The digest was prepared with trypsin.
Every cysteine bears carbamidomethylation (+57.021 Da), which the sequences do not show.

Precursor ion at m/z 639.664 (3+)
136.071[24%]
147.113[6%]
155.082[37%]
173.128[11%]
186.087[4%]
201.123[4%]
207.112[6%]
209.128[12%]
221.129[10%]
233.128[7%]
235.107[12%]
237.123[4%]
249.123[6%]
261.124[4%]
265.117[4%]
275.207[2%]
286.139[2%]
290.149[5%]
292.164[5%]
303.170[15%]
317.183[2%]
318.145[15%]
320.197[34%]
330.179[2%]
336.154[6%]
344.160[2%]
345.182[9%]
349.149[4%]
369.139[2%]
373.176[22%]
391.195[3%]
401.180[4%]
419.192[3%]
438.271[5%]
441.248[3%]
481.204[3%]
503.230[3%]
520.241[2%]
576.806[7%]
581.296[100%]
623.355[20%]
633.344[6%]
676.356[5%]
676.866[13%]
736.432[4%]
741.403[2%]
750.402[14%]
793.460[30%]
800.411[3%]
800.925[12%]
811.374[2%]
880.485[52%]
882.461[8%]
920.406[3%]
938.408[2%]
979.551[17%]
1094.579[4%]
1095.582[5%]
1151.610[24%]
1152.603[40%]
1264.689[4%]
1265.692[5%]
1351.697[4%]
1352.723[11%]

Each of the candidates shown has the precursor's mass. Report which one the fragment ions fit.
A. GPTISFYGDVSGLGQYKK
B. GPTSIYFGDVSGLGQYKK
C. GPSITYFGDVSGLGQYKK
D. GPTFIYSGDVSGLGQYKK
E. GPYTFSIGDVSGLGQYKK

Answer: E, GPYTFSIGDVSGLGQYKK.

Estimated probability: 99%
Peak assignments:
880.49  y8+
155.08  b2+
793.46  y7+
1151.61  y11+
623.36  y5+
979.55  y9+
318.15  b3+
147.11  y1+
336.15  int TFS
1265.69  y12+ 13C
438.27  y3+
676.36  y13++
1095.58  y10+ 13C
290.15  a3+
1264.69  y12+
1094.58  y10+
1351.70  y13+
349.15  int GQY
736.43  y6+
401.18  b4-H2O+
419.19  b4+
920.41  b9-H2O+
800.41  y15++
391.20  a4+
275.21  y2+
286.14  int IGD
938.41  b9+